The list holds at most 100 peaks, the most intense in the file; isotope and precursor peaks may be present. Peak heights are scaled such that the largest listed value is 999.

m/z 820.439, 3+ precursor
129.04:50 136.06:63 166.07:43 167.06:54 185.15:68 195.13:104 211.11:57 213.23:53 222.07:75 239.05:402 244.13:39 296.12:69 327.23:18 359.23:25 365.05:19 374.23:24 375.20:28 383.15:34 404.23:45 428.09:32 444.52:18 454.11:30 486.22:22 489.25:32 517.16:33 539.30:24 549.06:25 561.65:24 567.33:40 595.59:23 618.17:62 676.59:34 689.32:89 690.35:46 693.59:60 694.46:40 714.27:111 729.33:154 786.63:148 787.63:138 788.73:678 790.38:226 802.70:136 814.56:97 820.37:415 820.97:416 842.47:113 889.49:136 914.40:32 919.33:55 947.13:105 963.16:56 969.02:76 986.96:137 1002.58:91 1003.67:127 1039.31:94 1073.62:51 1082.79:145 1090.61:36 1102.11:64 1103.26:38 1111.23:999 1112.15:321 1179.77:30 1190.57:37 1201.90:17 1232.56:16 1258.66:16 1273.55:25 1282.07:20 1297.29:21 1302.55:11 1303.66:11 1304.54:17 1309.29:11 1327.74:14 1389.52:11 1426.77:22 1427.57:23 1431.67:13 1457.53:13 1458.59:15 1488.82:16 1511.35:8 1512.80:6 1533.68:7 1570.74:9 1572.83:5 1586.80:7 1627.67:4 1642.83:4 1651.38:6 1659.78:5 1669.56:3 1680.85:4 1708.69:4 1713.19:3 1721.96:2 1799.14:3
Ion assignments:
* 404.23 = y4
* 517.16 = y5
* 618.17 = y6
* 689.32 = y7
* 790.38 = y8
* 889.49 = y9
* 1002.58 = y10
* 1073.62 = y11
* 1488.82 = y15
* 947.13 = y18 2+
* 1003.67 = y19 2+
* 1039.31 = y20 2+
* 1082.79 = y21 2+
* 1111.23 = y22 2+
* 1179.77 = y23 2+
* 239.05 = b2
* 296.12 = b3
* 383.15 = b4
* 454.11 = b5
* 567.33 = b6
* 714.27 = b7
* 486.22 = b9 2+
* 1258.66 = b12
* 729.33 = b14 2+
* 1570.74 = b15
* 1102.11 = y22-H2O 2+
* 211.11 = a2
* 539.30 = a6
* 690.35 = y7 13C
Match: THGSALFTRGETQALVTATLGTAR (confident, 99%)
PTMs: none
Calculated monoisotopic mass: 2458.2928 Da
Intensity explained: 44%
Bonds covered: 17 of 23
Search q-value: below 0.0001
Measured neutral mass: 2458.295 Da
Order not shown by the fragments: T8-R9, G10-T12, G21-R24

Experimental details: The proteins underwent trypsin digestion. Fragmentation by HCD; spectra measured on Orbitrap Fusion. Expect fragment mass errors of up to 0.5 m/z.